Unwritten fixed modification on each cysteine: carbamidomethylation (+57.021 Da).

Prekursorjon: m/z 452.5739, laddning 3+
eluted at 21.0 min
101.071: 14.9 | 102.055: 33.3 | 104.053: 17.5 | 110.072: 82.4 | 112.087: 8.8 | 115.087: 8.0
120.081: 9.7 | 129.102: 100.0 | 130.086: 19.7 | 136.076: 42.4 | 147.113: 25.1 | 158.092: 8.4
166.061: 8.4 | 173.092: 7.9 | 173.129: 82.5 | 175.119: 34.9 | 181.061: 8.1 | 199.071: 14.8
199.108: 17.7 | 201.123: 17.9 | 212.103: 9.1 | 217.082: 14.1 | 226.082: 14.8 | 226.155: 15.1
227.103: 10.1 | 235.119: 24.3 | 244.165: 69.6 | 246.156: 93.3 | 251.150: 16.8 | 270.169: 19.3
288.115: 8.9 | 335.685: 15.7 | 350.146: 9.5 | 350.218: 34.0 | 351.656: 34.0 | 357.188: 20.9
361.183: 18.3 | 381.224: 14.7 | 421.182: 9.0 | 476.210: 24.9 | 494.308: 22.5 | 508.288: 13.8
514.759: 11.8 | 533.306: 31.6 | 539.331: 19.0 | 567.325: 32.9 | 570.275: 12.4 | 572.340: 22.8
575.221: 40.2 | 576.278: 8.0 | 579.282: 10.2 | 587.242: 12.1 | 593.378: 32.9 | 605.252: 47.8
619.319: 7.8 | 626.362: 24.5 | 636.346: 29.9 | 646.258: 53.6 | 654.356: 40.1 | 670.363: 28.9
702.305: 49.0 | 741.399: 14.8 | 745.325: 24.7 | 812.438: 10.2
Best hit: ENPHDAVVLHPK (prob. 0.99)
Calculated mass: 1354.6993 Da
Mass error: +0.4 ppm
Intensity explained: 39%
Cleavages seen: 6 of 11
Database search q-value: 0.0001
Protein's organism: Sparus aurata
Order taken from the database: E1-P3, H4-V7
Assigned peaks:
101.071: 14.9 (?) | 102.055: 33.3 (a1+) | 104.053: 17.5 (?) | 110.072: 82.4 (H immonium) | 112.087: 8.8 (?) | 115.087: 8.0 (?)
120.081: 9.7 (?) | 129.102: 100.0 (y1-H2O+) | 130.086: 19.7 (y1-NH3+) | 136.076: 42.4 (?) | 147.113: 25.1 (y1+) | 158.092: 8.4 (?)
166.061: 8.4 (?) | 173.092: 7.9 (?) | 173.129: 82.5 (?) | 175.119: 34.9 (?) | 181.061: 8.1 (?) | 199.071: 14.8 (?)
199.108: 17.7 (?) | 201.123: 17.9 (?) | 212.103: 9.1 (?) | 217.082: 14.1 (?) | 226.082: 14.8 (b2-H2O+) | 226.155: 15.1 (y2-H2O+)
227.103: 10.1 (?) | 235.119: 24.3 (?) | 244.165: 69.6 (y2+) | 246.156: 93.3 (?) | 251.150: 16.8 (?) | 270.169: 19.3 (?)
288.115: 8.9 (b5-H2O++) | 335.685: 15.7 (?) | 350.146: 9.5 (internal PHD) | 350.218: 34.0 (internal VLH) | 351.656: 34.0 (?) | 357.188: 20.9 (?)
361.183: 18.3 (?) | 381.224: 14.7 (y3+) | 421.182: 9.0 (internal PHDA) | 476.210: 24.9 (?) | 494.308: 22.5 (y4+) | 508.288: 13.8 (y9++)
514.759: 11.8 (?) | 533.306: 31.6 (?) | 539.331: 19.0 (?) | 567.325: 32.9 (?) | 570.275: 12.4 (?) | 572.340: 22.8 (?)
575.221: 40.2 (b5-H2O+) | 576.278: 8.0 (?) | 579.282: 10.2 (?) | 587.242: 12.1 (?) | 593.378: 32.9 (y5+) | 605.252: 47.8 (?)
619.319: 7.8 (internal PHDAVV) | 626.362: 24.5 (?) | 636.346: 29.9 (?) | 646.258: 53.6 (b6-H2O+) | 654.356: 40.1 (?) | 670.363: 28.9 (?)
702.305: 49.0 (?) | 741.399: 14.8 (?) | 745.325: 24.7 (b7-H2O+) | 812.438: 10.2 (?)

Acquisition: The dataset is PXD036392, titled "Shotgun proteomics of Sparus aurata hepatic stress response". Taxonomy: Sparus aurata. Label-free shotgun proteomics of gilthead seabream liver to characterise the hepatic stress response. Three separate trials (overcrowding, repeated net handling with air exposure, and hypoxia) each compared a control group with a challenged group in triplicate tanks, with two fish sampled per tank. Digestion protease: trypsin. The data come from Q Exactive.